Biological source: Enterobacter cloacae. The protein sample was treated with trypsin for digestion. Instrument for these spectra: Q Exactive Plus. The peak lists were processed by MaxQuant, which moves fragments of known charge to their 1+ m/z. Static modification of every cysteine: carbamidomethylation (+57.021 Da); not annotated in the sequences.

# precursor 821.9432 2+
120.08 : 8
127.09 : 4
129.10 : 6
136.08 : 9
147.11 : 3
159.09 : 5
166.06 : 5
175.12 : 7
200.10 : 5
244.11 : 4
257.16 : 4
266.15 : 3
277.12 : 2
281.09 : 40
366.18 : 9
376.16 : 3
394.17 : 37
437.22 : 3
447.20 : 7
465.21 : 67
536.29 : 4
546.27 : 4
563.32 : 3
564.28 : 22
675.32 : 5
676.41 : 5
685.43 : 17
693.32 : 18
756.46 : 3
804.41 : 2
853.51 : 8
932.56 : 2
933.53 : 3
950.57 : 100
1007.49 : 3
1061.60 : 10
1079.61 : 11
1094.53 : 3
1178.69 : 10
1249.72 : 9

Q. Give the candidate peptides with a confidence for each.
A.
1) [Formyl]-HDLAVEPPAPTVLQK	0.90

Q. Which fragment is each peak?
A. {"y1": 147.11, "y6": 685.43, "y7": 756.46, "y8": 853.51, "y9": 950.57, "y10": 1079.61, "y11": 1178.69, "y12": 1249.72, "b1": 166.06, "b2": 281.09, "b3": 394.17, "b4": 465.21, "b5": 564.28, "b6": 693.32, "y1-H2O": 129.10, "y2-H2O": 257.16, "y9-H2O": 932.56, "y9-NH3": 933.53, "y10-H2O": 1061.60, "b3-H2O": 376.16, "b4-H2O": 447.20, "b6-H2O": 675.32, "a3": 366.18, "a4": 437.22, "a5": 536.29, "int PPA": 266.15, "int PPAPTV": 563.32}

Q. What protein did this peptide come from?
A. Phosphopentomutase (deoB, A0AAW6S8W1), residues 231 to 245; it is shared, with other genes numbering 1.